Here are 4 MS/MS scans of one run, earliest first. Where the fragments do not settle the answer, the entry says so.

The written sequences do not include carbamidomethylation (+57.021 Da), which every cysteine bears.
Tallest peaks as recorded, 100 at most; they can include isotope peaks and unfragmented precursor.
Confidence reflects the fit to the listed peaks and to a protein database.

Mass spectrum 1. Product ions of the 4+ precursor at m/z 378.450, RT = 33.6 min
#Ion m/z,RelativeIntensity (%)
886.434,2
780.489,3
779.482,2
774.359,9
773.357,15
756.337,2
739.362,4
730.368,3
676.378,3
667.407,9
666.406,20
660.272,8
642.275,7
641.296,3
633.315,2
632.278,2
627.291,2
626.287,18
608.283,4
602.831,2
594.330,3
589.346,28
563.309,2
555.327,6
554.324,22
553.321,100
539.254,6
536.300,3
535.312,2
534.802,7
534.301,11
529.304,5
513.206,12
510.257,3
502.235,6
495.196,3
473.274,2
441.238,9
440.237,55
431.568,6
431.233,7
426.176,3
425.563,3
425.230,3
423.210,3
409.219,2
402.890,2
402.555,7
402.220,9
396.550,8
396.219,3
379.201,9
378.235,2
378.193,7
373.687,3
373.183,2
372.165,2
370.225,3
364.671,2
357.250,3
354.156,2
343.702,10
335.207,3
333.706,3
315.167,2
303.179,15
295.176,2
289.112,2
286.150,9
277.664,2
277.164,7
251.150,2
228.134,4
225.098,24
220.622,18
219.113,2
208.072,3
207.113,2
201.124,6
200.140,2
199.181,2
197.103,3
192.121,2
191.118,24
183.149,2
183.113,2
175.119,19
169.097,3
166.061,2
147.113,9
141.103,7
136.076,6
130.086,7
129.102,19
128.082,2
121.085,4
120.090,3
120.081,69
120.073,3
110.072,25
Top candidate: AFSHSSNLILHQR as its M+1 isotope
Assignment confidence: 50%
Alternatives: AFSHSSN(+0.98)LILHQR 35%
Either deamidation, or the instrument picked a heavier isotope.
Peaks accounted for (first sequence): 110.072 Imm-H, 120.081 Imm-F, 121.085 Imm-F+i, 175.119 y1, 191.118 a2, 192.121 a2+i, 197.103 internal SH-28, 200.140 internal NL-28, 219.113 b2, 220.622 y3(2+), 225.098 internal SH, 228.134 internal NL, 251.150 internal LH, 277.164 y4(2+), 277.664 y4(2+)+i, 286.150 y2-17, 289.112 internal SSN, 303.179 y2, 315.167 internal SNL, 333.706 y5(2+), 354.156 internal FSH-18, 372.165 internal FSH, 402.220 y10(3+), 402.555 y10(3+)+i, 402.890 y10(3+)+2i, 423.210 y3-17, 426.176 internal HSSN, 431.233 y11(3+), 431.568 y11(3+)+i, 440.237 y3, 441.238 y3+i, 534.301 y9(2+), 534.802 y9(2+)+i, 535.312 y4-18, 536.300 y4-17, 553.321 y4, 554.324 y4+i, 555.327 y4+2i, 602.831 y10(2+), 666.406 y5, 667.407 y5+i, 779.482 y6, 780.489 y6+i

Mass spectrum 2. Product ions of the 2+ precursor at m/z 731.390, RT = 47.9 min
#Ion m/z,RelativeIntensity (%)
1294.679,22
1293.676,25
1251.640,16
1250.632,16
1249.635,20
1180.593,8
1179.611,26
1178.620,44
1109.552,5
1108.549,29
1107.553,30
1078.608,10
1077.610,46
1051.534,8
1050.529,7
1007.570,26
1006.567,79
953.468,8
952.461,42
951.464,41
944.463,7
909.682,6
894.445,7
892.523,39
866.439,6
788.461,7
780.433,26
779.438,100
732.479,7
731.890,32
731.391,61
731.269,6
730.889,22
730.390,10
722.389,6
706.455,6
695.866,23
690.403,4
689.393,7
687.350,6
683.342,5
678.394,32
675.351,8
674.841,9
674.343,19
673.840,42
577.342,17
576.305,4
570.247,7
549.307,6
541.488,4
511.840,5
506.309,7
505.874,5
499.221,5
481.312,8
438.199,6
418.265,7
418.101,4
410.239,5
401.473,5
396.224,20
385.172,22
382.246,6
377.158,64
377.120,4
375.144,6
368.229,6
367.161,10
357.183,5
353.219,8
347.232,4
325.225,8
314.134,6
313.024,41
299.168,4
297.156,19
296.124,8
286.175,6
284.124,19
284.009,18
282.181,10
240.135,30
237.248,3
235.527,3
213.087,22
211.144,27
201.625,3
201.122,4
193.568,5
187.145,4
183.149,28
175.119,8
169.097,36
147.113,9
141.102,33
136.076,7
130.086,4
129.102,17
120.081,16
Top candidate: APDTANLTTAALFR
Assignment confidence: 99%
Alternatives: none close
Chemical formula: C64H104N18O21
Bonds covered: 11 of 13
Order not shown by the fragments: A11-F13
Peaks accounted for: 120.081 Imm-F, 141.102 a2, 169.097 b2, 175.119 y1, 213.087 internal PD, 284.124 b3, 296.124 internal PDT-18, 314.134 internal PDT, 367.161 b4-18, 385.172 b4, 438.199 b5-18, 506.309 y4, 570.247 b6, 577.342 y5, 678.394 y6, 683.342 b7, 687.350 y13-17(2+), 695.866 y13(2+), 722.389 prec-18(2+), 731.391 prec(2+), 731.890 prec(2+)+i, 779.438 y7, 892.523 y8, 1006.567 y9, 1007.570 y9+i, 1077.610 y10, 1078.608 y10+i, 1293.676 y12, 1294.679 y12+i

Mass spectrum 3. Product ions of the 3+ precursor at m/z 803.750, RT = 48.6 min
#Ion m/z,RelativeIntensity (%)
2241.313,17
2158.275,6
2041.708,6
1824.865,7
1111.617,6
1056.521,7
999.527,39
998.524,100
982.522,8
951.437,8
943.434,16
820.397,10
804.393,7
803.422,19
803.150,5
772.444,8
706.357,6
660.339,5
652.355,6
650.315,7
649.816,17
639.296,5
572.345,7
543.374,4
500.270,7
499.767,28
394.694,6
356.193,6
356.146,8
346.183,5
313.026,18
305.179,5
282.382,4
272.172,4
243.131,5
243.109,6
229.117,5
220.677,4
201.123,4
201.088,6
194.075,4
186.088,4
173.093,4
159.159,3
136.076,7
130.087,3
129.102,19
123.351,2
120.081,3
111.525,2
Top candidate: EAEKEIQDINQLPEEALLGNR
Assignment confidence: 90%
Alternatives: none close
Chemical formula: C102H169N29O38
Bonds covered: 8 of 20
Order not shown by the fragments: E1-A2, E3-D8, N10-Q11, P13-E14, E15-A16, G19-R21
Peaks accounted for: 173.093 a2, 201.088 b2, 201.123 internal DI-28, 229.117 internal DI, 243.109 internal NQ, 346.183 y3, 356.146 internal PEE, 356.193 internal INQ, 499.767 y9(2+), 500.270 internal EKEI, 572.345 y5, 649.816 b11(2+), 650.315 b11(2+)+i, 706.357 b12(2+), 772.444 y7, 943.434 b8, 998.524 y9, 999.527 y9+i, 1056.521 b9, 1111.617 y10

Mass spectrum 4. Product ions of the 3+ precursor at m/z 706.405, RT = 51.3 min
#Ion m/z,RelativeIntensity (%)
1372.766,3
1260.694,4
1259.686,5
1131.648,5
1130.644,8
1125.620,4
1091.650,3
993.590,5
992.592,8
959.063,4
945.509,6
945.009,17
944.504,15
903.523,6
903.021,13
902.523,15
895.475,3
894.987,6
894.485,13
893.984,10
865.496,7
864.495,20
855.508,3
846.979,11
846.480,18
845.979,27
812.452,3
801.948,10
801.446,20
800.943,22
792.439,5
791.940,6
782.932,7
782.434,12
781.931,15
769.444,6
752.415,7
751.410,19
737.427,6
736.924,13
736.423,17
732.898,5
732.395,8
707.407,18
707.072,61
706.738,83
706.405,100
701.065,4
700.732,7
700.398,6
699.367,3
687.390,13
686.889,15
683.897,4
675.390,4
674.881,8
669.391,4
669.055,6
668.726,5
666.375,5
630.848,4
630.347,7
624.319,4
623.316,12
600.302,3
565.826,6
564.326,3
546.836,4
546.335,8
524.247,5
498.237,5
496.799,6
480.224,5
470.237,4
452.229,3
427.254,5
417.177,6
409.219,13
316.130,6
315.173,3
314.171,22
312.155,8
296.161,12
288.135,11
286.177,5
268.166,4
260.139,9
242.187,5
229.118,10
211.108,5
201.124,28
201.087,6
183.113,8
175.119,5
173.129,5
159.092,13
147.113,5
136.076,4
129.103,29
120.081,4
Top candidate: (+42.01)-ASLLKVDQEVKLKVDSFR
Assignment confidence: 99%
Alternatives: none close
Chemical formula: C95H161N25O29
Bonds covered: 15 of 17
Order not shown by the fragments: Q8-E9, S16-F17
Peaks accounted for: 120.081 Imm-F, 173.129 internal SL-28, 175.119 y1, 183.113 internal SL-18, 201.087 b2, 201.124 internal SL, 211.108 internal EV-18, 229.118 internal EV, 242.187 internal LK, 286.177 a3, 296.161 b3-18, 314.171 b3, 315.173 b3+i, 409.219 y3, 427.254 b4, 496.799 y8(2+), 524.247 y4, 546.335 y9(2+), 546.836 y9(2+)+i, 623.316 y5, 624.319 y5+i, 666.375 y11-17(2+), 668.726 y17(3+), 669.055 y17(3+)+i, 669.391 y17(3+)+2i, 674.881 y11(2+), 683.897 b12(2+), 700.398 prec-18(3+), 700.732 prec-18(3+)+i, 701.065 prec-18(3+)+2i, 706.405 prec(3+), 706.738 prec(3+)+i, 707.072 prec(3+)+2i, 707.407 prec(3+)+3i, 732.395 y12(2+), 732.898 y12(2+)+i, 751.410 y6, 752.415 y6+i, 769.444 b7, 781.931 y13(2+), 782.434 y13(2+)+i, 782.932 y13(2+)+2i, 845.979 y14(2+), 846.480 y14(2+)+i, 846.979 y14(2+)+2i, 864.495 y7, 865.496 y7+i, 902.523 y15(2+), 903.021 y15(2+)+i, 903.523 y15(2+)+2i, 959.063 y16(2+), 992.592 y8, 993.590 y8+i, 1091.650 y9, 1125.620 b10

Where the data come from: Sample source (organism): Homo sapiens. Digestion was done with trypsin. Frag. method: HCD.